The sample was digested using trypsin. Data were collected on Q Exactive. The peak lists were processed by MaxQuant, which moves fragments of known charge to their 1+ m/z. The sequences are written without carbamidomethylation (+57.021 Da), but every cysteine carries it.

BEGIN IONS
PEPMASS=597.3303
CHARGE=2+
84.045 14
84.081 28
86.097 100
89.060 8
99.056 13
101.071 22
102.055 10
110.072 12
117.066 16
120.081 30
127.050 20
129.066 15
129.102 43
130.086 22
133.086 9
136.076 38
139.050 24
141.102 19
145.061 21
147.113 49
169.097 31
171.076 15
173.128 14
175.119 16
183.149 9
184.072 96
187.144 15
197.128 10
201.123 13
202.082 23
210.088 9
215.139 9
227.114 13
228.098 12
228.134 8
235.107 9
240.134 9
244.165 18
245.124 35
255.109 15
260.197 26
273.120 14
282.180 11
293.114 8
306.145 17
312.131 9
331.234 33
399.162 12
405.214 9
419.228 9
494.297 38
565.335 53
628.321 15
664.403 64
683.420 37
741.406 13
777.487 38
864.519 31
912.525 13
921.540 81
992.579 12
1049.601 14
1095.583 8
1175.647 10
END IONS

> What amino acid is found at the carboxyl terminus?
Lysine, i.e. K.

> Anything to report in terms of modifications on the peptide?
Modifications to report: none.

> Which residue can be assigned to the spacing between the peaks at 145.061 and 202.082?
The residue matching the gap of 57.021 is glycine (G), residue mass 57.021.

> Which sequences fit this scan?
#1 GSGAGSLVAYALK, secure, 99%

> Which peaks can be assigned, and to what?
imm. K-NH3: 84.081
imm. L/I: 86.097
internal GA-CO: 101.071
a2+: 117.066
b2-H2O+: 127.050
internal GA: 129.066
y1-H2O+: 129.102
y1-NH3+: 130.086
imm. Y: 136.076
b2+: 145.061
y1+: 147.113
internal SL-CO: 173.128
b3-H2O+: 184.072
internal SL: 201.123
b3+: 202.082
internal AY: 235.107
a4+: 245.124
b4-H2O+: 255.109
y2+: 260.197
b4+: 273.120
internal AYA: 306.145
b5-H2O+: 312.131
y3+: 331.234
b6-H2O+: 399.162
internal VAYA: 405.214
internal AYAL: 419.228
y4+: 494.297
y5+: 565.335
y6+: 664.403
y7+: 777.487
y8+: 864.519
y9+: 921.540
y10+: 992.579
y11+: 1049.601

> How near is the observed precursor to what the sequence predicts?
From the calculated m/z, 597.3299, an error of +0.7 ppm follows.